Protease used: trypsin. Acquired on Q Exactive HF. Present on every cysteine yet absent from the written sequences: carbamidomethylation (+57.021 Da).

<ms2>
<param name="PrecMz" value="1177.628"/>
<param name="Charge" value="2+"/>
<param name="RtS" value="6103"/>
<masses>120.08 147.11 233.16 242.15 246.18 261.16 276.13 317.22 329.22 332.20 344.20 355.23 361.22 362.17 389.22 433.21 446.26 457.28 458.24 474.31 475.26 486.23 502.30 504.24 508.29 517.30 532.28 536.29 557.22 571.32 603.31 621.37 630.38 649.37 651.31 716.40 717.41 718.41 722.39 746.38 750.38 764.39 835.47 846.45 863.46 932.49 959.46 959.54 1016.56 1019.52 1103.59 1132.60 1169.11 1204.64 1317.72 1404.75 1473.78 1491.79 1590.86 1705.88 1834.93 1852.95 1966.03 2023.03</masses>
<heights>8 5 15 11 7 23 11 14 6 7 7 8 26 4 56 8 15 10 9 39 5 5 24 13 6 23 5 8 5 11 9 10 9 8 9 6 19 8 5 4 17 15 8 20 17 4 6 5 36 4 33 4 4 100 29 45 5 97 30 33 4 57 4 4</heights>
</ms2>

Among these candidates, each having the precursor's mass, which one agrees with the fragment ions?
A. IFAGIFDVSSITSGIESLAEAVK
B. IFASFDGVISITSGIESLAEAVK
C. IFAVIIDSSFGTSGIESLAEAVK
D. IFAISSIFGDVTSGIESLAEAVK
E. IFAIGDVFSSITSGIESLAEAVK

Candidate A.

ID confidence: 99%
Fragment matches: 120.08 -> imm(F), 147.11 -> y1, 233.16 -> a2, 242.15 -> internal AGI, 246.18 -> y2, 261.16 -> b2, 276.13 -> internal FAG, 317.22 -> y3, 332.20 -> b3, 361.22 -> a4, 362.17 -> internal FDV, 389.22 -> b4, 433.21 -> internal GIFD, 446.26 -> y4, 474.31 -> a5, 475.26 -> internal IFDV, 502.30 -> b5, 517.30 -> y5, 621.37 -> a6, 630.38 -> y6, 649.37 -> b6, 717.41 -> y7, 746.38 -> b7-H2O, 764.39 -> b7, 835.47 -> a8, 846.45 -> y8, 863.46 -> b8, 932.49 -> b9-H2O, 959.54 -> y9, 1016.56 -> y10, 1019.52 -> b10-H2O, 1103.59 -> y11, 1132.60 -> b11-H2O, 1169.11 -> precursor-NH3++, 1204.64 -> y12, 1317.72 -> y13, 1404.75 -> y14, 1473.78 -> y15-H2O, 1491.79 -> y15, 1590.86 -> y16, 1705.88 -> y17, 1834.93 -> y18-H2O, 1852.95 -> y18, 1966.03 -> y19